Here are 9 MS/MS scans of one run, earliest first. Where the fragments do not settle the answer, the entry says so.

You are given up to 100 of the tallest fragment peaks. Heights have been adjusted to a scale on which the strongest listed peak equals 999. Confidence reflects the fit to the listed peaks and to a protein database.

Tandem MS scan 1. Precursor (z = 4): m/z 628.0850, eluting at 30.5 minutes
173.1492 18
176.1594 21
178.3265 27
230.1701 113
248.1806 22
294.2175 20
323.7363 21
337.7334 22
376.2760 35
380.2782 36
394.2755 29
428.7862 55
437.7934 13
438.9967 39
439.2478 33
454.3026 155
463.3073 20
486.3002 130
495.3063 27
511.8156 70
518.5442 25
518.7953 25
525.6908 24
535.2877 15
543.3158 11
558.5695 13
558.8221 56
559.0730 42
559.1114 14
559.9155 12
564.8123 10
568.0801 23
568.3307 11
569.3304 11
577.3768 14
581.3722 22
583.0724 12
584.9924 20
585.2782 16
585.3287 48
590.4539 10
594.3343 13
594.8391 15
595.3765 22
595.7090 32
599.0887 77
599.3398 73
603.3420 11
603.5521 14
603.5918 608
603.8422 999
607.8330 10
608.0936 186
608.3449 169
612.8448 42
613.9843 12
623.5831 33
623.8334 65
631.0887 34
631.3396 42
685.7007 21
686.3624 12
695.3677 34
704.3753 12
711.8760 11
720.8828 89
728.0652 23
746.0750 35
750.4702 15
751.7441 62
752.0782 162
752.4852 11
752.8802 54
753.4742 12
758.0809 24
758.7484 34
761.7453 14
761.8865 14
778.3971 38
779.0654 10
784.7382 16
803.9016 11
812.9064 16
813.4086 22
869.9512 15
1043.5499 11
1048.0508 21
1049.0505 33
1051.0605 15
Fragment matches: 376.2760 is y1 +K[+229.1629], 463.3073 is y2 +S, 454.3026 is y4^2+ +SK[+229.1629], 511.8156 is y5^2+ +D, 569.3304 is y6^2+ +D, 612.8448 is y7^2+ +S, 720.8828 is y9^2+ +SE, 778.3971 is y10^2+ +D, 294.2175 is b1^2+ +[+229.1629]-K[+229.1629], 337.7334 is b2^2+ +S, 394.2755 is b3^2+ +L, 535.2877 is b5^2+ +S[+79.9663]D, 603.8422 is y7-H2O^2+, 711.8760 is y9-H2O^2+, 812.9064 is y11-H3PO4^2+, 428.7862 is b4-H3PO4^2+, 486.3002 is b5-H3PO4^2+, 594.3343 is b7-H3PO4^2+, 695.3677 is b9-H3PO4^2+, 752.8802 is b10-H3PO4^2+, 603.5918 is parent-H3PO4^4+, 623.5831 is parent-H2O^4+, 623.8334 is parent-NH3^4+, 230.1701 is cleaved tag, 594.8391 is b7-H3PO4^2+ isotope, 813.4086 is y11-H3PO4^2+ isotope
Best candidate: [+229.1629]-K[+229.1629]SLS[+79.9663]DSESDDSK[+229.1629]SK[+229.1629], secure
Error: -0.9 ppm | Cleavages seen: 11 of 13 | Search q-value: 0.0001 | Protein match: Chromobox protein homolog 3 (Cbx3, P23198) | Residues: 92-105

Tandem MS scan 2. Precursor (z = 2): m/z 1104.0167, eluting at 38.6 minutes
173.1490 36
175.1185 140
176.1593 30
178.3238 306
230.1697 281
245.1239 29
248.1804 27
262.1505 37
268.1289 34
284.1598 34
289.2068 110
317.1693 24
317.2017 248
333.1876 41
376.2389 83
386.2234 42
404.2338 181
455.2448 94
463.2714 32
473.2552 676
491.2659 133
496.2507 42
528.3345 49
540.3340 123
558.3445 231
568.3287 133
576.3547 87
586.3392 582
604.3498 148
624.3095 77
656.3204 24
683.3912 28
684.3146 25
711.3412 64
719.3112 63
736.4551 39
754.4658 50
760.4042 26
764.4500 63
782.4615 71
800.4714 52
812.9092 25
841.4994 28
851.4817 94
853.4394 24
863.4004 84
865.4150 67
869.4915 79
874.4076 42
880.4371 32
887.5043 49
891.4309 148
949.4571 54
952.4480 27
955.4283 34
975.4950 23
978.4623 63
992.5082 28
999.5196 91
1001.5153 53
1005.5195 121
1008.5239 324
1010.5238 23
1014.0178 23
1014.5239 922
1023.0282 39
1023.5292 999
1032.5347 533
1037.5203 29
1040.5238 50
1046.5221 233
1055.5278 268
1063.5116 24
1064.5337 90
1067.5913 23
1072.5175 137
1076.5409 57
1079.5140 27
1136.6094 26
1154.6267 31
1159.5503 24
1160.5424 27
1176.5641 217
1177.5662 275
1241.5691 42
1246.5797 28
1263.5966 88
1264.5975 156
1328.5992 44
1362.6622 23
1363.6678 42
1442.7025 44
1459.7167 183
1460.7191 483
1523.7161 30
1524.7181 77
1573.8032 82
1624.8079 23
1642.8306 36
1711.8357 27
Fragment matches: 175.1185 is y1 +R, 262.1505 is y2 +S, 333.1876 is y3 +A, 496.2507 is y4 +Y, 624.3095 is y5 +Q, 711.3412 is y6 +S, 955.4283 is y8 +PM[+15.9949], 317.2017 is b1 +[+229.1629]-S, 404.2338 is b2 +S, 491.2659 is b3 +S, 604.3498 is b4 +L, 800.4714 is b6 +PV, 887.5043 is b7 +S, 245.1239 is y2-NH3, 891.4309 is y8-CH4SO, 386.2234 is b2-H2O, 473.2552 is b3-H2O, 586.3392 is b4-H2O, 683.3912 is b5-H2O, 782.4615 is b6-H2O, 869.4915 is b7-H2O, 1067.5913 is b9-H2O, 1154.6267 is b10-H3PO4, 289.2068 is a1, 376.2389 is a2, 463.2714 is a3, 576.3547 is a4, 284.1598 is int. PVS, 230.1697 is cleaved tag
Best candidate: [+229.1629]-SSSLPVSPTS[+79.9663]PM[+15.9949]SQYASR, uncertain; else [+229.1629]-SSSLPVS[+79.9663]PTSPM[+15.9949]SQYASR, outside chance; else [+229.1629]-SSSLPVSPT[+79.9663]SPM[+15.9949]SQYASR, outside chance; else [+229.1629]-SSS[+79.9663]LPVSPTSPM[+15.9949]SQYASR, outside chance
Protein match: Transmembrane protein 233 (Tmem233, A0A0A0MQE1) | Residues: 15-32

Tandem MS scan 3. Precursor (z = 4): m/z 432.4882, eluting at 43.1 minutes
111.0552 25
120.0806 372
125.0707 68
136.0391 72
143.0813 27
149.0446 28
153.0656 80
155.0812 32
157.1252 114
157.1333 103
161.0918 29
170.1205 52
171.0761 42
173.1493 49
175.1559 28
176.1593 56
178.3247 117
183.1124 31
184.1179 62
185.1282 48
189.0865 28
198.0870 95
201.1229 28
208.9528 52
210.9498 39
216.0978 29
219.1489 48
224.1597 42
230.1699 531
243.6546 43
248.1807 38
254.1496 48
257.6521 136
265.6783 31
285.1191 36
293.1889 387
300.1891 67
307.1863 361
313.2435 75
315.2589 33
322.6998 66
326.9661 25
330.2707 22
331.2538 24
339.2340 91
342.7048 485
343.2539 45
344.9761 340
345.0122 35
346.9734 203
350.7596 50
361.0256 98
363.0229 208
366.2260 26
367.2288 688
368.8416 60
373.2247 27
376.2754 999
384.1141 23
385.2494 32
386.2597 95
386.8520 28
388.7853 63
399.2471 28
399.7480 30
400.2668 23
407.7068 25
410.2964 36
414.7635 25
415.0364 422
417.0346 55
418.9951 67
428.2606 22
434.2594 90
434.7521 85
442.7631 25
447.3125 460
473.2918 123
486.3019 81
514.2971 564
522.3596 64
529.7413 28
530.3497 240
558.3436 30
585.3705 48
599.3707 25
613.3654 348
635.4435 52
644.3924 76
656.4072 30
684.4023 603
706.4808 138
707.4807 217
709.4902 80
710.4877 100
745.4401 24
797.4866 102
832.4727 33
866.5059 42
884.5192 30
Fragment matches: 376.2754 is y1 +K[+229.1629], 447.3125 is y2 +A, 224.1597 is y2^2+, 367.2288 is b1 +[+229.1629]-H, 184.1179 is b1^2+, 514.2971 is b2 +F, 257.6521 is b2^2+, 613.3654 is b3 +V, 307.1863 is b3^2+, 684.4023 is b4 +A, 342.7048 is b4^2+, 797.4866 is b5 +L, 399.2471 is b5^2+, 884.5192 is b6 +S, 442.7631 is b6^2+, 530.3497 is y3-H3PO4, 265.6783 is y3-H3PO4^2+, 644.3924 is y4-H3PO4, 322.6998 is y4-H3PO4^2+, 745.4401 is y5-H3PO4, 373.2247 is y5-H3PO4^2+, 832.4727 is y6-H3PO4, 866.5059 is b6-H2O, 339.2340 is a1, 486.3019 is a2, 585.3705 is a3, 656.4072 is a4, 157.1333 is int. AL-CO, 161.0918 is int. ST-CO, 171.0761 is int. ST-H2O, 183.1124 is int. LS-H2O, 185.1282 is int. AL, 189.0865 is int. ST, 198.0870 is int. TN-H2O, 201.1229 is int. LS, 216.0978 is int. TN, 120.0806 is Imm-F, 230.1699 is cleaved tag
Best candidate: [+229.1629]-HFVALSTNT[+79.9663]AK[+229.1629], secure
Error: +0.9 ppm | Cleavages seen: 8 of 10

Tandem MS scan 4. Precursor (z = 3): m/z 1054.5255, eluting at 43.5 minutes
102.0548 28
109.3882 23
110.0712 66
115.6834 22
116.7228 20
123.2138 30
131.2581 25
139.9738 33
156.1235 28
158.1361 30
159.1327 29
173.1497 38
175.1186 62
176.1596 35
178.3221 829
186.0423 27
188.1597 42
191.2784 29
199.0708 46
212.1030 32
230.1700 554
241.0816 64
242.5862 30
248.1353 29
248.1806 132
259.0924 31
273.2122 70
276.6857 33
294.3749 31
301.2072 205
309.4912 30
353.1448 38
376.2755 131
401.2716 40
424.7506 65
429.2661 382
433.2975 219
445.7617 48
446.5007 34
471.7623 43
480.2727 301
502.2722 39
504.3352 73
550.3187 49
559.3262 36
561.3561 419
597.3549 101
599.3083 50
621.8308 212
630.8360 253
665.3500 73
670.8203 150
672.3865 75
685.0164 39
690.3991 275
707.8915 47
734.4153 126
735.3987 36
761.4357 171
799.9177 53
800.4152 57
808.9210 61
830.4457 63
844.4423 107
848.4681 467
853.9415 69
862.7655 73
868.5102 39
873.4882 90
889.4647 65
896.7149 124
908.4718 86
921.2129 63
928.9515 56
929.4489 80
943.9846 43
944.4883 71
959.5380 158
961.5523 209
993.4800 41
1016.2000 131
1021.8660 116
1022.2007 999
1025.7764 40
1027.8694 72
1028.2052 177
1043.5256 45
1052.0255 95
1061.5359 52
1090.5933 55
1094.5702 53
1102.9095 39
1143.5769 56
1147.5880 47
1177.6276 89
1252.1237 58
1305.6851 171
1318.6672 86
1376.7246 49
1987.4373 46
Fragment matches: 376.2755 is y1 +K[+229.1629], 433.2975 is y2 +G, 504.3352 is y3 +A, 561.3561 is y4 +G, 690.3991 is y5 +E, 761.4357 is y6 +A, 848.4681 is y7 +S, 961.5523 is y8 +L, 1090.5933 is y9 +E, 1177.6276 is y10 +S, 1305.6851 is y12 +GA, 1376.7246 is y13 +A, 301.2072 is b1 +[+229.1629]-A, 429.2661 is b2 +Q, 597.3549 is b4 +PA, 734.4153 is b5 +H, 445.7617 is b6^2+ +R, 670.8203 is b10^2+, 928.9515 is b16^2+, 672.3865 is y5-H2O, 873.4882 is b6-NH3, 959.5380 is b7-H3PO4, 480.2727 is b7-H3PO4^2+, 621.8308 is b10-H3PO4^2+, 665.3500 is b11-H3PO4^2+, 808.9210 is b14-H3PO4^2+, 844.4423 is b15-H3PO4^2+, 908.4718 is b17-H3PO4^2+, 943.9846 is b18-H3PO4^2+, 1052.0255 is b20-H3PO4^2+, 1252.1237 is b24-H3PO4^2+, 273.2122 is a1, 401.2716 is a2, 1021.8660 is parent-H3PO4^3+, 102.0548 is Imm-E, 110.0712 is Imm-H, 230.1700 is cleaved tag, 929.4489 is b16^2+ isotope, 944.4883 is b18-H3PO4^2+ isotope
Best candidate: [+229.1629]-AQPAHRS[+79.9663]PADSLSSAAGASELSAEGAGK[+229.1629], secure
Error: -0.3 ppm | Cleavages seen: 18 of 27 | Protein match: Interferon regulatory factor 2-binding protein 2 (Irf2bp2, E9Q1P8) | Residues: 244-271

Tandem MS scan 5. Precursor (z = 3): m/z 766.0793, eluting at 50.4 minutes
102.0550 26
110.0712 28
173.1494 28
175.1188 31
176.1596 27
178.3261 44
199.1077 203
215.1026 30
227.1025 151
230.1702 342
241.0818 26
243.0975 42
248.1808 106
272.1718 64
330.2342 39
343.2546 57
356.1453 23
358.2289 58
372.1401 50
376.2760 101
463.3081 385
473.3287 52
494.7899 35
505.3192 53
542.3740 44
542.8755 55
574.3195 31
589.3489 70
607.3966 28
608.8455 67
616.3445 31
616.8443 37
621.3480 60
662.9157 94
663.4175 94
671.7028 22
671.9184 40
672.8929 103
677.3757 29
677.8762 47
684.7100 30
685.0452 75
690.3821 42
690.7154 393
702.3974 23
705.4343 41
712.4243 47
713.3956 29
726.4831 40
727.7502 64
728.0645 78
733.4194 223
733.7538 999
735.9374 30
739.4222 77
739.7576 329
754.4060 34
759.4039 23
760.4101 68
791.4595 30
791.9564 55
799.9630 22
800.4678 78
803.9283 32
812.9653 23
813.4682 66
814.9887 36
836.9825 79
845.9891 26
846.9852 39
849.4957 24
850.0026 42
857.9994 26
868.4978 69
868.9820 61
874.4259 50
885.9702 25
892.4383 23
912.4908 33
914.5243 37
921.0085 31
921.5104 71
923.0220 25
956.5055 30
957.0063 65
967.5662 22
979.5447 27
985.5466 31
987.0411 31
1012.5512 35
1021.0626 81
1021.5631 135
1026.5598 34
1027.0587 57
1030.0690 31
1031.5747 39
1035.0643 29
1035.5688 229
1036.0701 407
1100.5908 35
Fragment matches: 376.2760 is y1 +K[+229.1629], 505.3192 is y2 +E, 705.4343 is y4 +TV, 868.4978 is y5 +Y, 967.5662 is y6 +V, 662.9157 is y7^2+ +K[+229.1629], 812.9653 is y10^2+ +AND, 358.2289 is b1 +[+229.1629]-Q, 921.0085 is y12-H3PO4^2+, 574.3195 is b3-H3PO4, 759.4039 is b5-H3PO4, 874.4259 is b6-H3PO4, 616.3445 is b7-H3PO4^2+, 330.2342 is a1, 733.4194 is parent-H3PO4^3+, 102.0550 is Imm-E, 230.1702 is cleaved tag, 616.8443 is b7-H3PO4^2+ isotope, 663.4175 is y7^2+ isotope
Best candidate: [+229.1629]-QFS[+79.9663]ANDK[+229.1629]VYTVEK[+229.1629], probable
Error: +1.7 ppm | Cleavages seen: 8 of 12 | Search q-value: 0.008 | Protein match: Phosphoglucomutase-1 (Pgm1, Q9D0F9) | Residues: 458-470

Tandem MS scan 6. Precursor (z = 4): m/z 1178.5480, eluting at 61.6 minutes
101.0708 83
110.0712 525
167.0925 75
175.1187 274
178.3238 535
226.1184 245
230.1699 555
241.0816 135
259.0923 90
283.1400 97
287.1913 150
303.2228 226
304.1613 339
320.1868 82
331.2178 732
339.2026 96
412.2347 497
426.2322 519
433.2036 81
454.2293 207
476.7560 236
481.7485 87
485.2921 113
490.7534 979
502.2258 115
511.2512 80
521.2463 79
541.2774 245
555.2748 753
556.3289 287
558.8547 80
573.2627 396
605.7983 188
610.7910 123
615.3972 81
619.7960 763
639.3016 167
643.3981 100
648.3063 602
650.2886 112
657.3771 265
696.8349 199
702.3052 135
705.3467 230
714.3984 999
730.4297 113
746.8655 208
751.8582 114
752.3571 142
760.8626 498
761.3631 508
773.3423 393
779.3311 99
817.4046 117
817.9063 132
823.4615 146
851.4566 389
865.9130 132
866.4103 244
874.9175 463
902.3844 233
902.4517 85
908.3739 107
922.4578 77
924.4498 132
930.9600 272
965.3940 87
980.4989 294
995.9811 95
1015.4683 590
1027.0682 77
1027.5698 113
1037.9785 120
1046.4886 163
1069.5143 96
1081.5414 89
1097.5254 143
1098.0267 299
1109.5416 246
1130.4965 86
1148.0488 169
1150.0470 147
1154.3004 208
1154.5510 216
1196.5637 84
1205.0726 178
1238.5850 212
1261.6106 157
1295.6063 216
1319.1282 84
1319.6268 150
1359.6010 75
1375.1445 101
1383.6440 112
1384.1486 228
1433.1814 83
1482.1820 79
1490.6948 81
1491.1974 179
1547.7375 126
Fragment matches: 175.1187 is y1 +R, 304.1613 is y2 +E, 433.2036 is y3 +E, 1482.1820 is y24^2+, 331.2178 is b1 +[+229.1629]-T, 485.2921 is b3 +PG, 556.3289 is b4 +A, 657.3771 is b5 +T, 714.3984 is b6 +G, 851.4566 is b7 +H, 426.2322 is b7^2+, 980.4989 is b8 +E, 490.7534 is b8^2+, 1109.5416 is b9 +E, 555.2748 is b9^2+, 1238.5850 is b10 +E, 619.7960 is b10^2+, 1295.6063 is b11 +G, 648.3063 is b11^2+, 696.8349 is b12^2+ +P, 760.8626 is b13^2+ +Q, 817.4046 is b14^2+ +L, 874.9175 is b15^2+ +D, 924.4498 is b16^2+ +V, 1046.4886 is b18^2+ +ED, 502.2258 is y4-H3PO4, 573.2627 is y5-H3PO4, 702.3052 is y6-H3PO4, 773.3423 is y7-H3PO4, 902.3844 is y8-H3PO4, 1015.4683 is y9-H3PO4, 1130.4965 is y10-H3PO4, 1359.6010 is y12-H3PO4, 902.4517 is y14-H3PO4^2+, 930.9600 is y15-H3PO4^2+, 1097.5254 is y18-H3PO4^2+, 1148.0488 is y19-H3PO4^2+, 1205.0726 is y20-H3PO4^2+, 1261.6106 is y21-H3PO4^2+, 1319.1282 is y22-H3PO4^2+, 1383.6440 is y23-H3PO4^2+, 1433.1814 is y24-H3PO4^2+, 1490.6948 is y25-H3PO4^2+, 481.7485 is b8-H2O^2+, 610.7910 is b10-H2O^2+, 639.3016 is b11-H2O^2+, 751.8582 is b13-H2O^2+, 865.9130 is b15-H2O^2+, 866.4103 is b15-NH3^2+, 1037.9785 is b18-NH3^2+, 303.2228 is a1, 823.4615 is a7, 1081.5414 is a9, 226.1184 is int. PQ, 241.0816 is int. EE-H2O, 259.0923 is int. EE, 283.1400 is int. GPQ, 339.2026 is int. PQL, 454.2293 is int. PQLD, 521.2463 is int. PGATGH, 101.0708 is Imm-Q, 110.0712 is Imm-H, 230.1699 is cleaved tag, 752.3571 is b13-H2O^2+ isotope, 761.3631 is b13^2+ isotope, 817.9063 is b14^2+ isotope, 1098.0267 is y18-H3PO4^2+ isotope, 1319.6268 is y22-H3PO4^2+ isotope, 1384.1486 is y23-H3PO4^2+ isotope, 1491.1974 is y25-H3PO4^2+ isotope
Best candidate: [+229.1629]-TPGATGHEEEGPQLDVEDLNTGFEGSK[+229.1629]TQDIEAEAS[+79.9663]EER, secure
Error: +2.7 ppm | Cleavages seen: 19 of 38 | Protein match: Isoform 2 of Sarcalumenin (Srl, Q7TQ48-1) | Residues: 407-445

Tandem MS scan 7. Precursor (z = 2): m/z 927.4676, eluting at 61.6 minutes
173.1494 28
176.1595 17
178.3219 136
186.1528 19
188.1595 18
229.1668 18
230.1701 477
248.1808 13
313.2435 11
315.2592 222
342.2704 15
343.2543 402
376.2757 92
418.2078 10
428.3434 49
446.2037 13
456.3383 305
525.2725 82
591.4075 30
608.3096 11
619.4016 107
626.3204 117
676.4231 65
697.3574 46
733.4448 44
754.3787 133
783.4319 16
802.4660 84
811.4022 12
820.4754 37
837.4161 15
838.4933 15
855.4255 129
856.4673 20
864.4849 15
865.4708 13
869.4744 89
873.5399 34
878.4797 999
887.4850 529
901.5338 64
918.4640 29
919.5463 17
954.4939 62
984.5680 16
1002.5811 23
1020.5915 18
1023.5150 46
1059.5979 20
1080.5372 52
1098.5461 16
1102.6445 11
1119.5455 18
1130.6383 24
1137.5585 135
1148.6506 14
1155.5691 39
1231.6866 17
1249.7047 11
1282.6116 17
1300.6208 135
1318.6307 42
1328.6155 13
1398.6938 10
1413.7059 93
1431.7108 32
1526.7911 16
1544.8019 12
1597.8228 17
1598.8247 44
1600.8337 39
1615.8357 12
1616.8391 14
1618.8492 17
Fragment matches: 376.2757 is y1 +K[+229.1629], 525.2725 is y2 +C[+45.9877], 626.3204 is y3 +T, 697.3574 is y4 +A, 754.3787 is y5 +G, 855.4255 is y6 +T, 954.4939 is y7 +V, 343.2543 is b1 +[+229.1629]-I, 456.3383 is b2 +I, 619.4016 is b3 +Y, 676.4231 is b4 +G, 733.4448 is b5 +G, 608.3096 is y3-H2O, 837.4161 is y6-H2O, 1023.5150 is y8-H3PO4, 1080.5372 is y9-H3PO4, 1137.5585 is y10-H3PO4, 1300.6208 is y11-H3PO4, 1413.7059 is y12-H3PO4, 802.4660 is b6-H3PO4, 901.5338 is b7-H3PO4, 1002.5811 is b8-H3PO4, 1059.5979 is b9-H3PO4, 1130.6383 is b10-H3PO4, 1231.6866 is b11-H3PO4, 315.2592 is a1, 428.3434 is a2, 591.4075 is a3, 878.4797 is parent-H3PO4^2+, 918.4640 is parent-H2O^2+, 230.1701 is cleaved tag
Best candidate: [+229.1629]-IIYGGS[+79.9663]VTGATC[+45.9877]K[+229.1629], probable
Error: -1.5 ppm | Cleavages seen: 12 of 12 | Protein match: Triosephosphate isomerase (Tpi1, P17751) | Residues: 207-219

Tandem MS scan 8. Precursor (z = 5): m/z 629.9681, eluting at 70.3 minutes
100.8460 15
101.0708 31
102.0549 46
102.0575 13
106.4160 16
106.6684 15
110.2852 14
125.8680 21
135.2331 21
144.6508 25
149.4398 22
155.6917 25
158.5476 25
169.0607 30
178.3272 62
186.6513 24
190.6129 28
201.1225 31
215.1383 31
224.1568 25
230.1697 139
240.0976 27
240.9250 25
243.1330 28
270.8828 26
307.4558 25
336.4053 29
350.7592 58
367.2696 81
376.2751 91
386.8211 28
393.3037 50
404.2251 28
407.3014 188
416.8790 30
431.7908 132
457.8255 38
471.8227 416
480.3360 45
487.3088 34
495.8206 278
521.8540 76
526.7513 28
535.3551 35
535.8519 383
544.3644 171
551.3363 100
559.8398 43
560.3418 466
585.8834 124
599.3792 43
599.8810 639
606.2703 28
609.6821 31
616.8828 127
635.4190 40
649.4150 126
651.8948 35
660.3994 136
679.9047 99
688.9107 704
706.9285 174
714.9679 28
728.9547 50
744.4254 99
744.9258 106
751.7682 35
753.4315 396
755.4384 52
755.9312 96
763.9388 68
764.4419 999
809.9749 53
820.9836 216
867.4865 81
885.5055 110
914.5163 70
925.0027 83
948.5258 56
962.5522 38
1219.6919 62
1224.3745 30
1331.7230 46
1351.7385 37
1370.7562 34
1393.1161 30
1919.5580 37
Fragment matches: 376.2751 is y1 +K[+229.1629], 367.2696 is y2^2+ +K[+229.1629], 431.7908 is y3^2+ +E, 495.8206 is y4^2+ +Q, 560.3418 is y5^2+ +E, 616.8828 is y6^2+ +L, 660.3994 is y7^2+ +S, 688.9107 is y8^2+ +G, 753.4315 is y9^2+ +E, 809.9749 is y10^2+ +L, 867.4865 is y11^2+ +D, 925.0027 is y12^2+ +D, 350.7592 is b2^2+ +[+229.1629]-IK[+229.1629], 407.3014 is b3^2+ +L, 471.8227 is b4^2+ +E, 535.8519 is b5^2+ +Q, 599.8810 is b6^2+ +Q, 649.4150 is b7^2+ +V, 706.9285 is b8^2+ +D, 764.4419 is b9^2+ +D, 820.9836 is b10^2+ +L, 885.5055 is b11^2+ +E, 487.3088 is y4-NH3^2+, 551.3363 is y5-H2O^2+, 679.9047 is y8-H2O^2+, 744.4254 is y9-H2O^2+, 755.4384 is b9-H2O^2+, 755.9312 is b9-NH3^2+, 948.5258 is b13-H2O^2+, 201.1225 is int. SL, 215.1383 is int. LE-CO, 243.1330 is int. LE, 101.0708 is Imm-Q, 102.0549 is Imm-E, 230.1697 is cleaved tag, 744.9258 is y9-H2O^2+ isotope
Best candidate: [+229.1629]-IK[+229.1629]LEQQVDDLEGSLEQEK[+229.1629]K[+229.1629], secure
Error: -0.4 ppm | Cleavages seen: 17 of 18 | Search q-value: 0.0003

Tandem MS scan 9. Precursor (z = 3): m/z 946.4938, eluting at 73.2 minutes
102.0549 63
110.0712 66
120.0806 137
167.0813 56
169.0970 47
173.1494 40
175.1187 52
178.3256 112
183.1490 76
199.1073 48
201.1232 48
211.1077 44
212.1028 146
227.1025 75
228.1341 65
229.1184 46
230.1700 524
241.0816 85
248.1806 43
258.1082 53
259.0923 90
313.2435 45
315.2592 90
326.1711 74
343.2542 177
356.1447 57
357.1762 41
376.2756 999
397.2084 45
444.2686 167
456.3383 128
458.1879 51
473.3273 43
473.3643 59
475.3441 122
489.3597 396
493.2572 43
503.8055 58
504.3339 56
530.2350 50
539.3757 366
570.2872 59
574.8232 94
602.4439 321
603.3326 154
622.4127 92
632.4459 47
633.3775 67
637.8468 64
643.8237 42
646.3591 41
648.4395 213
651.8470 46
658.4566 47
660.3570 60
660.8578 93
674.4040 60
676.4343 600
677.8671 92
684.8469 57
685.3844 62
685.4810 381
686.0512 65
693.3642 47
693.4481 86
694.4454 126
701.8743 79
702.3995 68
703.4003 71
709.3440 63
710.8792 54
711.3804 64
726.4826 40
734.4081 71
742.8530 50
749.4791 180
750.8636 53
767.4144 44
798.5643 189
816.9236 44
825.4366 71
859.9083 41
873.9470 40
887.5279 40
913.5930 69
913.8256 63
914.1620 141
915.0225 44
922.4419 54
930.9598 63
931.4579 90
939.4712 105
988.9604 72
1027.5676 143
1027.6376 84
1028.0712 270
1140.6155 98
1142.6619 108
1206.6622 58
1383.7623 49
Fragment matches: 376.2756 is y1 +K[+229.1629], 489.3597 is y2 +I, 602.4439 is y3 +L, 749.4791 is y4 +M[+15.9949], 1206.6622 is y8, 343.2542 is b1 +[+229.1629]-I, 456.3383 is b2 +I, 493.2572 is b6^2+, 709.3440 is b10^2+, 685.4810 is y4-CH4SO, 798.5643 is y5-CH4SO, 913.5930 is y6-CH4SO, 1027.6376 is y7-CH4SO, 1142.6619 is y8-CH4SO, 539.3757 is b3-H3PO4, 676.4343 is b4-H3PO4, 887.5279 is b6-H3PO4, 444.2686 is b6-H3PO4^2+, 574.8232 is b8-H3PO4^2+, 603.3326 is b9-H3PO4^2+, 660.3570 is b10-H3PO4^2+, 710.8792 is b11-H3PO4^2+, 750.8636 is b11-H2O^2+, 939.4712 is b15-H3PO4^2+, 315.2592 is a1, 201.1232 is int. LD-CO, 212.1028 is int. PN, 229.1184 is int. LD, 458.1879 is int. LDND, 530.2350 is int. PNFNG, 110.0712 is Imm-H, 120.0806 is Imm-F, 230.1700 is cleaved tag, 660.8578 is b10-H3PO4^2+ isotope, 711.3804 is b11-H3PO4^2+ isotope
Best candidate: [+229.1629]-IIT[+79.9663]HPNFNGNTLDNDIM[+15.9949]LIK[+229.1629], secure
Error: -0.2 ppm | Cleavages seen: 9 of 19 | Protein match: Trypsin (P00761) | Residues: 78-97

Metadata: Source organism: Mus musculus. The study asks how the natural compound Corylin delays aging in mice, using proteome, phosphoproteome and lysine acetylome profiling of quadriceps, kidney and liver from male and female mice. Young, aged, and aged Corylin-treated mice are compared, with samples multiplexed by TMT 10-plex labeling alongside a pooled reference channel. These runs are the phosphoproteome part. Tissue proteins extracted, trypsin digested, TMT 10-plex labeled and pooled; acetyl-lysine immunoaffinity enrichment, then TiO2 phosphopeptide enrichment of flow-through; 2D nanoLC-MS/MS on Dionex UltiMate 3000 with Orbitrap Fusion Lumos, MS2 quantification. Proteolytic enzyme: trypsin. Data were collected on Orbitrap Fusion Lumos.